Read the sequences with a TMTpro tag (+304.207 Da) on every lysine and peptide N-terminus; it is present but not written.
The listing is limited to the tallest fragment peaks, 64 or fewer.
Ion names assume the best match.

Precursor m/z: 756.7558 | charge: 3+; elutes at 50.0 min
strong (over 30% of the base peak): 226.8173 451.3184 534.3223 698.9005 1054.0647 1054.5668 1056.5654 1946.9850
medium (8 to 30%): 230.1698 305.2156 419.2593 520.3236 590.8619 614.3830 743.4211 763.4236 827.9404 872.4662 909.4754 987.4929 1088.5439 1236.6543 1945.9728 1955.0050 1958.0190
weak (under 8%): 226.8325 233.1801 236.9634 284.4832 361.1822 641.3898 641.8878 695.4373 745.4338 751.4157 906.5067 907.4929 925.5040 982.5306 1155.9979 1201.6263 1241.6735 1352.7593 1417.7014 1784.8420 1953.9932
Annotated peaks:
305.2156: intact tag
419.2593: b1
451.3184: y1
534.3223: b4(2+)
590.8619: b5(2+)
614.3830: y2
641.3898: b6(2+)
641.8878: b6(2+) M+1
698.9005: b7(2+)
743.4211: y3
763.4236: b8(2+)
827.9404: b9(2+)
872.4662: y4
909.4754: b10(2+)
925.5040: y10(2+)
987.4929: y5
1088.5439: y6
1201.6263: y7
1417.7014: y9
Peptide call: NKSEITDEEYK
Posterior probability: 0.99
Modifications: only the fixed ones
Chemical formula: C81[13C]21H165N17[15N]6O33
Theoretical neutral mass: 2267.2467 Da
Mass error: -0.5 ppm
Bond coverage: 9 of 10
Neutral mass: 2267.246 Da

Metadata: The proteins were cleaved with trypsin. Acquired on Orbitrap Fusion Lumos.